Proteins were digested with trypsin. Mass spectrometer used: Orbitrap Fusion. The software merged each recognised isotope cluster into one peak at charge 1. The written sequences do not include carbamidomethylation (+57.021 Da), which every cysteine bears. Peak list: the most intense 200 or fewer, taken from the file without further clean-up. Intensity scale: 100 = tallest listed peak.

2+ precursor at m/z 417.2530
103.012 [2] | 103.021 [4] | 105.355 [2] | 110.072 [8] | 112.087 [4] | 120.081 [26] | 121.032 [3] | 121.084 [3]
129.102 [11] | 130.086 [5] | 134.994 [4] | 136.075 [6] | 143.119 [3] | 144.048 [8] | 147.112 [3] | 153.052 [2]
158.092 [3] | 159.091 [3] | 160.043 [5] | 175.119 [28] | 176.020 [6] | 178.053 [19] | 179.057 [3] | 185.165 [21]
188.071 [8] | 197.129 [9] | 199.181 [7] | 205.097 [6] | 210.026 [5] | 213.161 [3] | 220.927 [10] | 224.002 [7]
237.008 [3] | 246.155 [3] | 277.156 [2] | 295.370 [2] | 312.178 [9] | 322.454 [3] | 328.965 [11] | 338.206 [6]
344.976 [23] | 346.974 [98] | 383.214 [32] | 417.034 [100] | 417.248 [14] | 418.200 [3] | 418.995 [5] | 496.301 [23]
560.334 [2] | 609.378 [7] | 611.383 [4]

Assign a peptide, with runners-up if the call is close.
(-17.03)-QLLLAHR
Reliability: high
Not ruled out: none in contention

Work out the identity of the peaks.
383.214: y3; 175.119: y1; 496.301: y4; 312.178: y2; 197.129: a2; 110.072: immonium H; 609.378: y5; 338.206: b3; 112.087: immonium R-NH3; 158.092: y1-NH3

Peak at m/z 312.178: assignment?
m/z 312.178 = y2; the last 2 residues (HR), charge 1+.

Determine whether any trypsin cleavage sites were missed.
Zero.